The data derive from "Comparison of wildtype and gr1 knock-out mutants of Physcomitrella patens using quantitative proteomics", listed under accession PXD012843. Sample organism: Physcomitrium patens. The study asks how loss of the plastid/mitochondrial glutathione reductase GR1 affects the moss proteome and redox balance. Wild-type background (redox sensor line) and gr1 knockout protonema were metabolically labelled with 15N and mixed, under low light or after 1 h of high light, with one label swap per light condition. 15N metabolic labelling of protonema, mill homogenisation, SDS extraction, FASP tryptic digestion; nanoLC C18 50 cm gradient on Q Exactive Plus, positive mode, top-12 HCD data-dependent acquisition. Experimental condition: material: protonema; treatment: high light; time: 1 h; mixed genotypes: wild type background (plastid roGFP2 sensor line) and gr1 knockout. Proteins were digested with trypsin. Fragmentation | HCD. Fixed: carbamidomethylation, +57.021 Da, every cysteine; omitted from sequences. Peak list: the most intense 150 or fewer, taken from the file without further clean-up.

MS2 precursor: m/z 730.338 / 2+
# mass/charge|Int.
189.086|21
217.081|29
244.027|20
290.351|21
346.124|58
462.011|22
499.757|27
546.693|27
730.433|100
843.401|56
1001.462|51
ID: SEEIGTPEEQGQR
Match probability: 0.90
PTMs: none
Chemical formula: C58H94N18O26
Calculated monoisotopic mass: 1458.6587 Da
Bonds covered: 4 of 12
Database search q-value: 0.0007
Measured neutral mass: 1458.661 Da
Order not shown by the fragments: S1-E2, G5-T6, P7-R13
Peak labels: 346.124 -> b3 | 843.401 -> y7 | 1001.462 -> y9 | 217.081 -> b2 | 189.086 -> a2